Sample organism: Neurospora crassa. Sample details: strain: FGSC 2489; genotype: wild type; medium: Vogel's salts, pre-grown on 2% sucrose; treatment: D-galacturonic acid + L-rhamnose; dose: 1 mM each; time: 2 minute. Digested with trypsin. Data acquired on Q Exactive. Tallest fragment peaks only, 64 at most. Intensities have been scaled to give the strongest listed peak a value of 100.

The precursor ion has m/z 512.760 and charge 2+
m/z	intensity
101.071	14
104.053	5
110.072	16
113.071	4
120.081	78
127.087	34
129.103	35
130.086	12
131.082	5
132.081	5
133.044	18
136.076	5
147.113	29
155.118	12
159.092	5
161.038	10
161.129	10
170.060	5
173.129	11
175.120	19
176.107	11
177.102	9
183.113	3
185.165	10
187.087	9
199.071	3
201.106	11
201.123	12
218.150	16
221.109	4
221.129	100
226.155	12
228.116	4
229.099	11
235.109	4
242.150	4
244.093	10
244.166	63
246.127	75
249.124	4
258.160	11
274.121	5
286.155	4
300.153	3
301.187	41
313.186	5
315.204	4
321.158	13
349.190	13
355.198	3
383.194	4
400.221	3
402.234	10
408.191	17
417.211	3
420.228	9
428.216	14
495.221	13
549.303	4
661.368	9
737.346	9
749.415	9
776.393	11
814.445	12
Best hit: TFDGALAMAK
Probability correct: 0.99
Other contenders: none
PTMs: none
Elemental formula: C45H73N11O14S
Monoisotopic mass: 1023.5059 Da
Explained intensity: 38%
Source protein: MYG1 protein (NCU03859, Q7RW75)
Residues: 353-362
Protein's organism: Neurospora crassa
Residues whose order the peaks leave open: T1-F2, G4-L6
Explained peaks:
104.053 immonium M
120.081 immonium F
129.103 y1-H2O
130.086 y1-NH3
147.113 y1
201.123 y2-NH3
218.150 y2
221.129 a2
242.150 int GAL
244.093 int DGA
249.124 b2
274.121 int AMA
313.186 int GALA
349.190 y3
420.228 y4
661.368 y7
776.393 y8